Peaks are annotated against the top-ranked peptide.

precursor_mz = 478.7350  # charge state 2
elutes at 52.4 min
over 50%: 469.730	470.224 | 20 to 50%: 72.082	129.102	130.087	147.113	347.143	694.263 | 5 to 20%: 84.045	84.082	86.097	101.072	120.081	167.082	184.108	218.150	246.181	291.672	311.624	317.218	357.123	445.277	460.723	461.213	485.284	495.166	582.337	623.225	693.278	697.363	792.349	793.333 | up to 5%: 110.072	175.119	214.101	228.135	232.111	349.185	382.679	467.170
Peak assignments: y1+ at 147.113; y2+ at 246.181; y3+ at 317.218; y4+ at 445.277; y5+ at 582.337; y5++ at 291.672; y6+ at 697.363; y6++ at 349.185; y1-H2O+ at 129.102; y1-NH3+ at 130.087; b3-H2O+ at 357.123; b4-NH3+ at 495.166; b5-NH3+ at 623.225; b5-H2O++ at 311.624; b6-H2O+ at 693.278; b6-NH3+ at 694.263; b7-H2O+ at 792.349; b7-NH3+ at 793.333; a1+ at 101.072; a2+ at 232.111; a3+ at 347.143; precursor-H2O++ at 469.730; precursor-NH3++ at 470.224; immonium V at 72.082; immonium Q-NH3 at 84.045; immonium K-NH3 at 84.082; immonium H at 110.072
Suggested sequence: QMDHQAVK
Match confidence: near certain, 99%
Modified residues: none
Chemical formula: C39H65N13O13S
Monoisotopic mass: 955.4546 Da
Mass error: +0.9 ppm
Explained intensity: 85%
Cleavages seen: 6 of 7
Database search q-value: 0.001
Specificity: one end was not made by the enzyme

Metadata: Organism(s): Saccharomyces cerevisiae. Conditions of this sample: treatment: anti-FLAG pull-down (bait Xrn1-FLAG); extract: SDS-PAGE in-gel tryptic digest. Digestion of the proteins employed trypsin. The peptide ions were fragmented by HCD; the mass spectrometer was Q Exactive.